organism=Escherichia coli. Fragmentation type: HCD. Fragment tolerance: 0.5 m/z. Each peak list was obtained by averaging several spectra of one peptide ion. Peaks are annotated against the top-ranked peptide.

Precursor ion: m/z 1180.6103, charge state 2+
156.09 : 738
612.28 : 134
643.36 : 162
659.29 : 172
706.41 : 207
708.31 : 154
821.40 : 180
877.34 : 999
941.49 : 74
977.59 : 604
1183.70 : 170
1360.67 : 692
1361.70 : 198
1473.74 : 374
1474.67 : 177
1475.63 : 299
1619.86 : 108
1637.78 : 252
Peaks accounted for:
156.09,y1
877.34,y8
1473.74,y14
1619.86,y15-NH3
706.41,b7-H2O
1637.78,b16-H2O
1474.67,y14+i
Candidate peptides:
1. LLTSPVLYNGNLVVGDSEGYLH [60%]